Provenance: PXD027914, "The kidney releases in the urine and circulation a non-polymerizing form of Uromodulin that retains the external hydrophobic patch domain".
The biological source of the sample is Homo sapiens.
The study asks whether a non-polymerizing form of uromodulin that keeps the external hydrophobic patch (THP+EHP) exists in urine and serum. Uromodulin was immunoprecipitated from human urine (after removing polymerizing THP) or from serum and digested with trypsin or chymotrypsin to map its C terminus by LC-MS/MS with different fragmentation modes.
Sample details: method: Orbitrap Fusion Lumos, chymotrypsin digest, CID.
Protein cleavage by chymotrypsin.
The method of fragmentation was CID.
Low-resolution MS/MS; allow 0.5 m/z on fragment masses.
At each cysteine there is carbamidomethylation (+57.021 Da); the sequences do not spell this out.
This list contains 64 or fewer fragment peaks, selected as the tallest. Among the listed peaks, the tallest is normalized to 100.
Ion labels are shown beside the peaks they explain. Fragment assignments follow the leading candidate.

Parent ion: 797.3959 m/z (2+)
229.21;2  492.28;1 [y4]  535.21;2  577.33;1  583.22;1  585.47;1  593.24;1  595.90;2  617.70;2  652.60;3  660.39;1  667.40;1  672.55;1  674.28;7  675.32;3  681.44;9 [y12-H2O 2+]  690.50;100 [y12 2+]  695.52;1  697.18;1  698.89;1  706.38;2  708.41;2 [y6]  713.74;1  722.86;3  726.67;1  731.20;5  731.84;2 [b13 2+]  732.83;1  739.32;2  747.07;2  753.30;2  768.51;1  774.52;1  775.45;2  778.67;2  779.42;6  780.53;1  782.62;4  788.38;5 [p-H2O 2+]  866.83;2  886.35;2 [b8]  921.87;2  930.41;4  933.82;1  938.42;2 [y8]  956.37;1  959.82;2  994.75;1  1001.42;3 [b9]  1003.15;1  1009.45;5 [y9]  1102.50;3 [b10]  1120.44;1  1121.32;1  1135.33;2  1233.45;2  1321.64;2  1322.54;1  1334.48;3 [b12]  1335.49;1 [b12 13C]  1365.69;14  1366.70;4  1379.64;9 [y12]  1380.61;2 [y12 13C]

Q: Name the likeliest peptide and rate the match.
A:
1. TLPSWATEDTMTKL (99%)

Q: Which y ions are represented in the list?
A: y4, y6, y8, y9 and y12.

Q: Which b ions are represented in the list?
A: b8, b9, b10, b12 and b13.

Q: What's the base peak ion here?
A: m/z 690.50 is identified as y12 2+, representing the last 12 residues (PSWATEDTMTKL), charge 2+.